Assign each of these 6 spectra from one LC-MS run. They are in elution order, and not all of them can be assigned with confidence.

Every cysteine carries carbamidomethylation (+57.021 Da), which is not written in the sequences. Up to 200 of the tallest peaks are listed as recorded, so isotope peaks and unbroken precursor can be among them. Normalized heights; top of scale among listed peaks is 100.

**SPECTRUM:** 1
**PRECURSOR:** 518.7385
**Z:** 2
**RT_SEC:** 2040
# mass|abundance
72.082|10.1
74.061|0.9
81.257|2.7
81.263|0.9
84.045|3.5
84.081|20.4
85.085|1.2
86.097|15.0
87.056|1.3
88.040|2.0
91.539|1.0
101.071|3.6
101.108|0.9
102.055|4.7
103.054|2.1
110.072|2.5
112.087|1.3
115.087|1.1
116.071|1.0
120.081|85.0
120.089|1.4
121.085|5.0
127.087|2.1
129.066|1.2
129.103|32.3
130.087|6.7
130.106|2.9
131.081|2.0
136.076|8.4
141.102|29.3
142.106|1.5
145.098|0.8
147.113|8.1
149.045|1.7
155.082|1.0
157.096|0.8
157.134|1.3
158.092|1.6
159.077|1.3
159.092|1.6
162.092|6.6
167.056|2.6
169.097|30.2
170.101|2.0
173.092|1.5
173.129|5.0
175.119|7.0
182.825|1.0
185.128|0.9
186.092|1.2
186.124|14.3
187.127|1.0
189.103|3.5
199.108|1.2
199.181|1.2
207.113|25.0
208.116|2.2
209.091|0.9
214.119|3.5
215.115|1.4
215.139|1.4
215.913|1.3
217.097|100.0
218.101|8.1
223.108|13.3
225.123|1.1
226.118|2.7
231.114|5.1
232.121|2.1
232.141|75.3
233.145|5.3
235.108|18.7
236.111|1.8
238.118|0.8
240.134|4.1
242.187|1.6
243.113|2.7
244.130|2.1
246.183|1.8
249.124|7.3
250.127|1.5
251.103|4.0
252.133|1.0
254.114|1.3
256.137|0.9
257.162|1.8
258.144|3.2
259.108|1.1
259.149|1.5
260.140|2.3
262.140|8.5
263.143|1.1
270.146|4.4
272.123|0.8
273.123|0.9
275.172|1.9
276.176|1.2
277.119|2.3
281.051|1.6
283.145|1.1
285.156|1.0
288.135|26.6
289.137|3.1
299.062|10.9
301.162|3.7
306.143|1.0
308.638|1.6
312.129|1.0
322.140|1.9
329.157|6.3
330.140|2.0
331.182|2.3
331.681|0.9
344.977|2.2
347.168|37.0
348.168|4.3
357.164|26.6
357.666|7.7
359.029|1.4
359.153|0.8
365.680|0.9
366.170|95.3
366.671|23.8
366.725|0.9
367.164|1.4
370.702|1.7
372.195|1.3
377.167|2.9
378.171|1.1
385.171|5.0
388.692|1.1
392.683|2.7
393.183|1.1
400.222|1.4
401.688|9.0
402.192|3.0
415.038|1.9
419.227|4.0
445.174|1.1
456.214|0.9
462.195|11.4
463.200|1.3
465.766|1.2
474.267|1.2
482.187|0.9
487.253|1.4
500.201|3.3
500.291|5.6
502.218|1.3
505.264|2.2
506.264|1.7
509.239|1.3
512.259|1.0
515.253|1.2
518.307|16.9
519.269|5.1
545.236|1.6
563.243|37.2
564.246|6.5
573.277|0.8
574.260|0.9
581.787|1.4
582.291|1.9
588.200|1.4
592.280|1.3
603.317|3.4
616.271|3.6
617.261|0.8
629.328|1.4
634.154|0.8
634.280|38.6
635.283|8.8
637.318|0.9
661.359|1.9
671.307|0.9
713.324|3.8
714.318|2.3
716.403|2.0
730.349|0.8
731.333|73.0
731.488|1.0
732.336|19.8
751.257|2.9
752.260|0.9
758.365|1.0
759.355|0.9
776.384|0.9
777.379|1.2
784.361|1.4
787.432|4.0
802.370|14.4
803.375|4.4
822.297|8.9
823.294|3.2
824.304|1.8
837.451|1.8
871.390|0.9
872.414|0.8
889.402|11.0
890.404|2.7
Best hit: none found

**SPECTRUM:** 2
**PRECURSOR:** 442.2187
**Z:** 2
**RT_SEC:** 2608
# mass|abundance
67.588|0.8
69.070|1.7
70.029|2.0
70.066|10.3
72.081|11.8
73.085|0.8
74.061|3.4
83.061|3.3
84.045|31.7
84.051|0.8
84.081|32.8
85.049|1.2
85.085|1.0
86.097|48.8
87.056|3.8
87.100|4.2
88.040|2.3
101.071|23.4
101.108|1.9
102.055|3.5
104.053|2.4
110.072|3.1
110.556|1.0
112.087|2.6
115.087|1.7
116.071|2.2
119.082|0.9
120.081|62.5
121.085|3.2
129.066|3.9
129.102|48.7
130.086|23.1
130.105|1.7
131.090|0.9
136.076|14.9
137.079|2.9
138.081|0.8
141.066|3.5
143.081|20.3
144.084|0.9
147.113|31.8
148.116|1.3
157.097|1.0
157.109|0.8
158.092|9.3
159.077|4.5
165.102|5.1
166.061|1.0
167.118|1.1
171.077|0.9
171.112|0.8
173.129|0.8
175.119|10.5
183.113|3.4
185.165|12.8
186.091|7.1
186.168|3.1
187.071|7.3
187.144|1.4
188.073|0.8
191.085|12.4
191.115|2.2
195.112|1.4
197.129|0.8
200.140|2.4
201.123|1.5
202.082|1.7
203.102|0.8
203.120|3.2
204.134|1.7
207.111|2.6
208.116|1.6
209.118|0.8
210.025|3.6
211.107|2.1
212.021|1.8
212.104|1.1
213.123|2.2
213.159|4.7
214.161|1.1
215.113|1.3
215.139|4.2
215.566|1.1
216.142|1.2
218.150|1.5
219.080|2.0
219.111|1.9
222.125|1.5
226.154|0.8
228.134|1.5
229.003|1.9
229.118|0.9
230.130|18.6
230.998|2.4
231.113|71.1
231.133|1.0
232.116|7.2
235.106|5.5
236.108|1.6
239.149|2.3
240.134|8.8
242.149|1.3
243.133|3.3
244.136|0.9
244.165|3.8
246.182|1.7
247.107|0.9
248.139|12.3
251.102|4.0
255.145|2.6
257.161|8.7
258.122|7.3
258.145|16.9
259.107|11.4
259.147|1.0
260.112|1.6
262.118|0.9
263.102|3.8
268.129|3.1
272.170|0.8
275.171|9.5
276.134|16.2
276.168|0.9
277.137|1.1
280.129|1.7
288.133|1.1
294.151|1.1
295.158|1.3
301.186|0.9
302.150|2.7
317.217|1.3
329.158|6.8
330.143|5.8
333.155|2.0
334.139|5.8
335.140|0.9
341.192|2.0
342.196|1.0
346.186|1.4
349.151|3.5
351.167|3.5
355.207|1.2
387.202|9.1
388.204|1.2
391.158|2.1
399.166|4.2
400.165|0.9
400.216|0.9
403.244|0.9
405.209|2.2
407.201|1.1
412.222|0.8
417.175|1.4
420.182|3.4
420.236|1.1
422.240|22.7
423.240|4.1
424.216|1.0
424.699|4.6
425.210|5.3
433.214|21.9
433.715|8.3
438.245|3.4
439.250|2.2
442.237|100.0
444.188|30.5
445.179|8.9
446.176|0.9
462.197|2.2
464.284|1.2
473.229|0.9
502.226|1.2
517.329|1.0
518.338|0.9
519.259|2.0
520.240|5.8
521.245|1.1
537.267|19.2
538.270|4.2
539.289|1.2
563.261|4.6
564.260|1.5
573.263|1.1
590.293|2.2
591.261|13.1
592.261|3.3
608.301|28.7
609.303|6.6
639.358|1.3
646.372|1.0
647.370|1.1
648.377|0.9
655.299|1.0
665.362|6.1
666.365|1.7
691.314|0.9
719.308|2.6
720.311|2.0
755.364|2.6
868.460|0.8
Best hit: QFADFQK
Match probability: 0.98
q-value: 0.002 | From protein: Uncharacterized protein (PBR_0176, D8DZW9) | Organism: Segatella baroniae
Fragment annotation:
84.05,imm(Q-NH3)
84.08,imm(K-NH3)
85.05,imm(Q-NH3) isotope
85.09,imm(K-NH3) isotope
88.04,imm(D)
101.07,a1
101.11,imm(K)
120.08,imm(F)
121.09,imm(F) isotope
129.10,y1-H2O
130.09,y1-NH3
130.11,y1-H2O isotope
131.09,y1-NH3 isotope
147.11,y1
148.12,y1 isotope
159.08,internal-AD-CO
187.07,internal-AD
188.07,internal-AD isotope
219.11,internal-FA
235.11,internal-DF-CO
236.11,internal-DF-CO isotope
248.14,a2
257.16,y2-H2O
258.12,b2-H2O
258.15,y2-NH3
259.11,b2-NH3
259.15,y2-NH3 isotope
260.11,b2-NH3 isotope
263.10,internal-DF
275.17,y2
276.13,b2
277.14,b2 isotope
329.16,b3-H2O
330.14,b3-NH3
334.14,internal-FAD
335.14,internal-FAD isotope
391.16,internal-DFQ
405.21,y3-NH3
422.24,y3
423.24,y3 isotope
433.21,precursor-H2O²⁺
433.72,precursor-H2O²⁺ isotope
444.19,b4-H2O
462.20,b4
519.26,y4-H2O
520.24,y4-NH3
521.25,y4-NH3 isotope
537.27,y4
538.27,y4 isotope
590.29,y5-H2O
591.26,b5-H2O
592.26,b5-H2O isotope
608.30,y5
609.30,y5 isotope
719.31,b6-H2O
720.31,b6-H2O isotope

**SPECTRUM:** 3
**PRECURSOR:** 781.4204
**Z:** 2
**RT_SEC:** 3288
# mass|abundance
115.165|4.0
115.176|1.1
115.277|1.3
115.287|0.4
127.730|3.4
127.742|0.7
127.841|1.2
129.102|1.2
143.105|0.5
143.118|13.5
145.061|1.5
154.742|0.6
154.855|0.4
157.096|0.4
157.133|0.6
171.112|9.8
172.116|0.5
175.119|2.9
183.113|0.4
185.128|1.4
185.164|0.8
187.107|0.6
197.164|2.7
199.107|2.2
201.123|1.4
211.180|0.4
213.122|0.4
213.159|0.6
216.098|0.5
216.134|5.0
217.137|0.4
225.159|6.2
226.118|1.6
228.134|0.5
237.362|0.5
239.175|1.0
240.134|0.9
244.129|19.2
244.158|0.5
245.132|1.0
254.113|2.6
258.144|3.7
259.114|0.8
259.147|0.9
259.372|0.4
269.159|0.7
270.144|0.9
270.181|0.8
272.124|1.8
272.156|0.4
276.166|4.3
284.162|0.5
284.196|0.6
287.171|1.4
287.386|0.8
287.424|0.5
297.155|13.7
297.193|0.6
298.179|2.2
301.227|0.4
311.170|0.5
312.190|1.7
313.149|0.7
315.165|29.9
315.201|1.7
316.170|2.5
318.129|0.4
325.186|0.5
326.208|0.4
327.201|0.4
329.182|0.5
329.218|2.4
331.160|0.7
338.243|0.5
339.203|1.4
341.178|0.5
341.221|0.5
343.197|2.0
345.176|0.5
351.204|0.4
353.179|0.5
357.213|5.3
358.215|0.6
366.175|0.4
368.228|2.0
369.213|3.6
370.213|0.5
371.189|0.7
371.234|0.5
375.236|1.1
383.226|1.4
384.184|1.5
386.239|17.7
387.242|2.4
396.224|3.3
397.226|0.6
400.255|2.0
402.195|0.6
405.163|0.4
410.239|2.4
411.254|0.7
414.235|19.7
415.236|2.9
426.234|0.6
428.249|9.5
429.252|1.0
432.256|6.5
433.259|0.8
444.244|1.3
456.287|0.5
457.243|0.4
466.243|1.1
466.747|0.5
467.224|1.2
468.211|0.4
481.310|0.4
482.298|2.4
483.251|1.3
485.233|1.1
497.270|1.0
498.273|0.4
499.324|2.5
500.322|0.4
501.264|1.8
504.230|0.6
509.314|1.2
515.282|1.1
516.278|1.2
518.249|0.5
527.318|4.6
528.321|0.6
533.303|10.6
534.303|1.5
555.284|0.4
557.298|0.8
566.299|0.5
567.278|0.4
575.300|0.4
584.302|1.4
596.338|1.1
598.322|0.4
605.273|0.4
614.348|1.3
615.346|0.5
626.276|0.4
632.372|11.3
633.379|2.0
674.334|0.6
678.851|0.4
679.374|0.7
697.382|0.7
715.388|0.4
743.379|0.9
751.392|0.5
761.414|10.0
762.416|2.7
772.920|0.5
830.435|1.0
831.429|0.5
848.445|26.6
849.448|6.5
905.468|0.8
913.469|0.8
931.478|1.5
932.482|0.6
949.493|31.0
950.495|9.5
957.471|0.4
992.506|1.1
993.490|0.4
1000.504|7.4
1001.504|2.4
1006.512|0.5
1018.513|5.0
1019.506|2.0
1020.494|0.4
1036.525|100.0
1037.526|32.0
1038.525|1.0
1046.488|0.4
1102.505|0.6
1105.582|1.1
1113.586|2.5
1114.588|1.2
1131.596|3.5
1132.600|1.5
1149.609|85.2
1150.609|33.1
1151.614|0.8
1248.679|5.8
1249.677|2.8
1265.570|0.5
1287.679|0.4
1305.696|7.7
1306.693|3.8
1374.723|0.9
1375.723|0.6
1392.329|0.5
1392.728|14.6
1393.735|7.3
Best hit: not identified
A peptide near this m/z would explain some peaks: AVSGVISTSEVTGVTR, charge 2, m/z 781.92; its peaks: b2 171.11, y1 175.12, b3 258.14, y2 276.17, b4 315.17, y3 375.24, b5 414.24, y4 432.26, b6 527.32, y5 533.30, b7 614.35, y6 632.37, y7 761.41, y8 848.45, b10 931.48, y9 949.49, y10 1036.53, b12 1131.60, y11 1149.61, y12 1248.68, b14 1287.68, y13 1305.70, y14 1392.73

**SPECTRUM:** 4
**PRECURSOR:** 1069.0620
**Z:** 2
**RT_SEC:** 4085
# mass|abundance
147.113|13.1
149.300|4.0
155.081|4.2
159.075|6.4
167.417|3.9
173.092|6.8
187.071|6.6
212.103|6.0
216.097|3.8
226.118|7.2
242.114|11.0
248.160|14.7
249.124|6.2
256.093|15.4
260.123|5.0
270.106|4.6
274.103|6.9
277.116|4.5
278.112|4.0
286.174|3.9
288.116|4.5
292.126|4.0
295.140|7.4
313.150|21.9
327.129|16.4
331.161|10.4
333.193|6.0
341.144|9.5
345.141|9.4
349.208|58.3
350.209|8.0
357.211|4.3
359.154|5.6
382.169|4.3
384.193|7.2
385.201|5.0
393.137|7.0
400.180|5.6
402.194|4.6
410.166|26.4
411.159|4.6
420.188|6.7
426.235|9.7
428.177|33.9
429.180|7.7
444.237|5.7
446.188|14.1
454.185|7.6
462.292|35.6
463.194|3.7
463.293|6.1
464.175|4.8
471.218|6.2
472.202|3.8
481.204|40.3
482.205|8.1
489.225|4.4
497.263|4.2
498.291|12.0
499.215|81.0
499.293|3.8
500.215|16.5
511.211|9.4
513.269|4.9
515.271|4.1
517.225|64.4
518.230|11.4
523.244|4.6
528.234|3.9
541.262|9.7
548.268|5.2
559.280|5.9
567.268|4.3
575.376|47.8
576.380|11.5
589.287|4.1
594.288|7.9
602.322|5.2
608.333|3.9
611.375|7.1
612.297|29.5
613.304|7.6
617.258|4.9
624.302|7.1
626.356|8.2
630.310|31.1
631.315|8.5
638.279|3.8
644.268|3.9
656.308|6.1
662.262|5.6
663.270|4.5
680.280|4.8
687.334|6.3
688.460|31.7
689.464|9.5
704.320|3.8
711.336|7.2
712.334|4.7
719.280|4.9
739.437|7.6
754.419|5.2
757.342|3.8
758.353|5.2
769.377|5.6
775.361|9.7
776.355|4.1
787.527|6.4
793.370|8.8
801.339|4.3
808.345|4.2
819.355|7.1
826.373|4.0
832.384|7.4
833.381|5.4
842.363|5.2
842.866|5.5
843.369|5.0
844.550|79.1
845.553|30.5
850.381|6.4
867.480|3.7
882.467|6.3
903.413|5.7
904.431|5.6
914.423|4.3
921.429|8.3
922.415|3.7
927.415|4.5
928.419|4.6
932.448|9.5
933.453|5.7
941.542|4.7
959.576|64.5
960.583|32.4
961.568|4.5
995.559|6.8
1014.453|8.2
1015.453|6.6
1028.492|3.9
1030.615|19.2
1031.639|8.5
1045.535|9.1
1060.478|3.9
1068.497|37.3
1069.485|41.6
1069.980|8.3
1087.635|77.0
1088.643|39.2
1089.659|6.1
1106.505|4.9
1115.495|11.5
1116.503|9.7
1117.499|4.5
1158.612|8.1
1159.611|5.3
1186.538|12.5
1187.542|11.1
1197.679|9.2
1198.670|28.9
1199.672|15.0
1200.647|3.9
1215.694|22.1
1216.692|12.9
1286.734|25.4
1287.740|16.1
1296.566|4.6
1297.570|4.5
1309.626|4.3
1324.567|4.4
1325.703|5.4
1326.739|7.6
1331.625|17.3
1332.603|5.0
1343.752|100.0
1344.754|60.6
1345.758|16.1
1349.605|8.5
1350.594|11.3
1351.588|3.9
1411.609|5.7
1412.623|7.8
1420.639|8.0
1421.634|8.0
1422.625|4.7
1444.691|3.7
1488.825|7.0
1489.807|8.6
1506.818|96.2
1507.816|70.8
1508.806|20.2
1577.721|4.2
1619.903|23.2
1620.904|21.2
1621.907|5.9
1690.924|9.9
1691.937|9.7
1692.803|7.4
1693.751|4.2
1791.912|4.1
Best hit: unidentified
A peptide near this m/z would explain some peaks: DASATAIYGAQGANGVILITTK, charge 2, m/z 1068.07; its peaks: y1 147.11, b2 187.07, y2 248.16, b3 274.10, b4 345.14, y3 349.21, b5 446.19, y4 462.29, b6 517.23, y5 575.38, b7 630.31, y6 688.46, y7 787.53, b8 793.37, y8 844.55, b10 921.43, b12 1106.51

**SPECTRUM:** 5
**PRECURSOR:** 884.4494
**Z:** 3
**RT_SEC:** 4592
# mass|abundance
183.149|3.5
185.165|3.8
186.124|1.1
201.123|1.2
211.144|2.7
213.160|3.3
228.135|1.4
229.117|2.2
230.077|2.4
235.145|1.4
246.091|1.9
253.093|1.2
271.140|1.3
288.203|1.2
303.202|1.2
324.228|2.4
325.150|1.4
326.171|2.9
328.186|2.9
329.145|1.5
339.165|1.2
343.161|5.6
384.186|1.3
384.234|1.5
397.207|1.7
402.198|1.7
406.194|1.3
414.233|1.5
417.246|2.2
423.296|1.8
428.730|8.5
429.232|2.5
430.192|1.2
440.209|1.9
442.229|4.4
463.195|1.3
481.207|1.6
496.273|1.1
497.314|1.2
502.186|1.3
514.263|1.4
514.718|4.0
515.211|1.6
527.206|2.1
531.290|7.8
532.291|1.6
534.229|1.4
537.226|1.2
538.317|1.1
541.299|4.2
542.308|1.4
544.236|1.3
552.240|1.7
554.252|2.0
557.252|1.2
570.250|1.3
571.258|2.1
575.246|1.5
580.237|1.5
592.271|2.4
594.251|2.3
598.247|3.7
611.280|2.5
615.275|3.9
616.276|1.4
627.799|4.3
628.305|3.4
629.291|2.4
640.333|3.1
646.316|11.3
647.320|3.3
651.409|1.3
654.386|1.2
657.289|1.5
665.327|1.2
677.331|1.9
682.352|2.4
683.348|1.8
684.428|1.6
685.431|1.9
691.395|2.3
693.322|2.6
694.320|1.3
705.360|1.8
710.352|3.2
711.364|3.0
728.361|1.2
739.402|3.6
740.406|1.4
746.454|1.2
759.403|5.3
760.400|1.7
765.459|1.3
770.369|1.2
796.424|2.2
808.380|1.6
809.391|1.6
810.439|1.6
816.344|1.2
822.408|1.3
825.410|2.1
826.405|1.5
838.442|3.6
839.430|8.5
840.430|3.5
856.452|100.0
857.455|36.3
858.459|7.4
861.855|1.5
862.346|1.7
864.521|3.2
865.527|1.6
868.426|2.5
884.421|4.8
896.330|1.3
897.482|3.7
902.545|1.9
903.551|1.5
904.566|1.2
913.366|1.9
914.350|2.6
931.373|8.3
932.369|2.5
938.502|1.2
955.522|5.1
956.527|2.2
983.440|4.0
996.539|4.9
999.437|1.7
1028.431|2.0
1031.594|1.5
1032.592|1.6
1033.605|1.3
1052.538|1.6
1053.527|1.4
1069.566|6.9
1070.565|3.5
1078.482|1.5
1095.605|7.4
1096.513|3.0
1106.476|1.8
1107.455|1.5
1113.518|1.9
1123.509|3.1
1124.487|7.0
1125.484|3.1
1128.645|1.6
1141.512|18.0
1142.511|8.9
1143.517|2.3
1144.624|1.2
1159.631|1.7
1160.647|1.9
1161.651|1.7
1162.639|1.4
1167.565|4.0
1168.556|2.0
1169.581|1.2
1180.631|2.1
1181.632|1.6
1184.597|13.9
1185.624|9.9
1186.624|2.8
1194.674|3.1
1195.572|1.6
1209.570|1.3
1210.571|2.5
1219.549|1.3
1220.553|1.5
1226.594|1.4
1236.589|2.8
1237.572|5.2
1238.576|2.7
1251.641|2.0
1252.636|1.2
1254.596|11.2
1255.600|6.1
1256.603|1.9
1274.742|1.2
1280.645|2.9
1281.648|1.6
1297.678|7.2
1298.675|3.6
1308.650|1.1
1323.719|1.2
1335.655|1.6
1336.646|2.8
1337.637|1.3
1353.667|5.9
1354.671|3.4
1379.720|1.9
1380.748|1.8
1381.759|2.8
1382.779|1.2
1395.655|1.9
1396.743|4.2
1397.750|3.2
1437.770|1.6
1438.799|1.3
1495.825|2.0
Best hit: no reliable match

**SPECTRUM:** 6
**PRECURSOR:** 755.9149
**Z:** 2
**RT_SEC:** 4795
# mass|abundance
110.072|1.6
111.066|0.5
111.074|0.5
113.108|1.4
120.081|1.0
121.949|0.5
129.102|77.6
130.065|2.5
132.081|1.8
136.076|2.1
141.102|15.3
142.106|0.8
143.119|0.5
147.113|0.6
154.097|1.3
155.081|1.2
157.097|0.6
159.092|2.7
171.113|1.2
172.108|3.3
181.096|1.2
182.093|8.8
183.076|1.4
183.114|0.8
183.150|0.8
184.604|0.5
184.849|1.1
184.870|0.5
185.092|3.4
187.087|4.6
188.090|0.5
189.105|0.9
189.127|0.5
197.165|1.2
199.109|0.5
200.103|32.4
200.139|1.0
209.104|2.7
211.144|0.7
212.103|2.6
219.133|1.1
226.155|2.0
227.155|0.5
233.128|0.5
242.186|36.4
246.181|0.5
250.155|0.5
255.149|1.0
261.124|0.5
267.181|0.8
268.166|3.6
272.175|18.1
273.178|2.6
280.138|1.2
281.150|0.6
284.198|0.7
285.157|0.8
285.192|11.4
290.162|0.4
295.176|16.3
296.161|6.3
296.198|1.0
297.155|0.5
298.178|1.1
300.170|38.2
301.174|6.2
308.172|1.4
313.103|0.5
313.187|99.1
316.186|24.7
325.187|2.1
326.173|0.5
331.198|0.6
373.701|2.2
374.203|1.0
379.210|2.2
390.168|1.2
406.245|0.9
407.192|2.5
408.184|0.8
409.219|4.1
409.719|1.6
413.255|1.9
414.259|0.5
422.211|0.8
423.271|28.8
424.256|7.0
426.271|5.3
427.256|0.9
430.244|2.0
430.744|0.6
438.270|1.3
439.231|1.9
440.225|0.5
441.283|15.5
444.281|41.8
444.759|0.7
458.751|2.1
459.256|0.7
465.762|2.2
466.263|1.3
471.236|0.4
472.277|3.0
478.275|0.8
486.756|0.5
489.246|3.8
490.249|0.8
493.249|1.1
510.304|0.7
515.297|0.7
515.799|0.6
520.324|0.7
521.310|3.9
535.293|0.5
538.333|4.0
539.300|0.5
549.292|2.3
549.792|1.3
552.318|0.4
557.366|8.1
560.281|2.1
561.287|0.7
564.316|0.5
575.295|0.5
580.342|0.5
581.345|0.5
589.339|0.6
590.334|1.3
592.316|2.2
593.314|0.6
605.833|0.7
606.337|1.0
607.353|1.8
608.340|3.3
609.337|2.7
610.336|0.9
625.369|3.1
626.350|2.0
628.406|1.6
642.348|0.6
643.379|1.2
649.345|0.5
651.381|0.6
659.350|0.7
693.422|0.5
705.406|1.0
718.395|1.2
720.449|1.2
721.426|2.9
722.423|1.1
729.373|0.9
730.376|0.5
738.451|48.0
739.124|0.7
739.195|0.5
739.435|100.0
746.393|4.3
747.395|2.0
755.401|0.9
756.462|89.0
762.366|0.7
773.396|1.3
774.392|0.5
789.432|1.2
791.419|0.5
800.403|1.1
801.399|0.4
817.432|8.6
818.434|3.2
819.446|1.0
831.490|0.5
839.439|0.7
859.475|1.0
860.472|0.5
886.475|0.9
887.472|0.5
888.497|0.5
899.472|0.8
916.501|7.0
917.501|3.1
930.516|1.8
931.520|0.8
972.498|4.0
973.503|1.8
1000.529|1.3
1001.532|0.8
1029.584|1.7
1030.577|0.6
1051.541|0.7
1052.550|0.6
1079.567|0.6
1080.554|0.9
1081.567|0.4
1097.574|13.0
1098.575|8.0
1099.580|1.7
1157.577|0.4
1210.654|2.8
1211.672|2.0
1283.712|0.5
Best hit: none found

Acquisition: The sample was prepared from Segatella baroniae B14. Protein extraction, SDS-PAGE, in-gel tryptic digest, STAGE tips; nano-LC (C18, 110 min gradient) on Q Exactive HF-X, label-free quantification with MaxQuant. Proteolytic enzyme: trypsin. MS/MS fragmentation: HCD.